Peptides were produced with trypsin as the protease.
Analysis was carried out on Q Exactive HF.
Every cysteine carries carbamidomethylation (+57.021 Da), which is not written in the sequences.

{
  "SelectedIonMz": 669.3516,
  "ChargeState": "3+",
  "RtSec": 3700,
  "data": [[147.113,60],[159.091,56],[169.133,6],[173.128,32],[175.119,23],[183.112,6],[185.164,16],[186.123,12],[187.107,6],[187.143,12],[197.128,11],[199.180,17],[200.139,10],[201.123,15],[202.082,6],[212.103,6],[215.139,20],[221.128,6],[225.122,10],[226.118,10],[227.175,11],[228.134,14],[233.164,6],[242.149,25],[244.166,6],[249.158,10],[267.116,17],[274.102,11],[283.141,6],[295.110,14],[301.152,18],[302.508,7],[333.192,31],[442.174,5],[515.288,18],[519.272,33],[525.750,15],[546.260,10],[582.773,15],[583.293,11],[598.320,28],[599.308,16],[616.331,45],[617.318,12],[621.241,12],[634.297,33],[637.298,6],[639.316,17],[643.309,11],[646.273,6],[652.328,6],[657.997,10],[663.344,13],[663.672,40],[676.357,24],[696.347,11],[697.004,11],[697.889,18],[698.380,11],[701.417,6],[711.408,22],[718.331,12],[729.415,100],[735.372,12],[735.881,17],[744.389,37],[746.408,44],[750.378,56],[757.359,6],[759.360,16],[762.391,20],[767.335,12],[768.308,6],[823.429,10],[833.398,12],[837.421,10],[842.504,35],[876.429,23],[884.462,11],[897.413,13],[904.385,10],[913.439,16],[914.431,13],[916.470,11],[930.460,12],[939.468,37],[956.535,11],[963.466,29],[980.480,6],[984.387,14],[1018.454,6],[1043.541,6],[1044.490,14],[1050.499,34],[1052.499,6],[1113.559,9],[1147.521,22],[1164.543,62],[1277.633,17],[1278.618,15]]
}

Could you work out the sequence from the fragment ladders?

Neutral mass 2005.033 Da (precursor m/z 669.3516, 3+).

We read the y series from the C-terminus, starting from water plus a proton (19.018):
y1 147.113: +128.095 = K
y2 333.192: +186.079 = W
y3 519.272: +186.080 = W
y4 634.297: +115.025 = D
y5 762.391: +128.094 = K
y6 876.429: +114.038 = N
y7 963.466: +87.037 = S
y8 1050.499: +87.033 = S
y9 1164.543: +114.044 = N
y10 1277.633: +113.090 = L/I
Remaining mass between the last y ion and MH+: 728.41 = an open gap

b ladder, starting at 1.007 for a proton, read from the N-terminus:
b2 186.123: +185.116 = a gap (could be G + K, in either order)
b3 301.152: +115.029 = D
b5 515.288: +214.136 = a gap (could be L/I + T, in either order)
b6 616.331: +101.043 = T
b7 729.415: +113.084 = L/I
b8 842.504: +113.089 = L/I
b9 956.535: +114.031 = N

Result: {185.116}D{214.136}TLLNSSNKDWWK, incomplete where a mass is shown. L stands for leucine or isoleucine, which have the same mass.

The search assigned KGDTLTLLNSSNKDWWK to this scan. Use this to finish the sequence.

KG accounts for the 185.116 gap (calc. 185.116).
TL accounts for the 214.136 gap (calc. 214.132).
Whole peptide: calculated 2005.027 Da, measured 2005.033.

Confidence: 99%
Peak assignments:
729.415 → b_7
1164.543 → y_9
147.113 → y_1
159.091 → Imm-W
616.331 → b_6
663.672 → precursor-NH3^3
939.468 → y_16^2
744.389 → b_14^2
842.504 → b_8
1050.499 → y_8
634.297 → y_4
519.272 → y_3
333.192 → y_2
963.466 → y_7
598.320 → b_6-H2O
876.429 → y_6
711.408 → b_7-H2O
1147.521 → y_9-NH3
762.391 → y_5
215.139 → internal TL
515.288 → b_5
301.152 → b_3
735.881 → b_14-NH3^2
1277.633 → y_10
639.316 → y_10^2
199.180 → internal LL-CO
599.308 → b_6-NH3
582.773 → y_9^2
525.750 → y_8^2
228.134 → internal LN
663.344 → precursor-H2O^3
930.460 → b_16^2
187.143 → internal TL-CO
186.123 → b_2
735.372 → b_14-H2O^2
197.128 → internal TL-H2O
227.175 → internal LL
274.102 → internal GDT
956.535 → b_9
200.139 → internal LN-CO
837.421 → b_15^2
1113.559 → b_11-NH3
283.141 → b_3-H2O
202.082 → internal NS
701.417 → a_7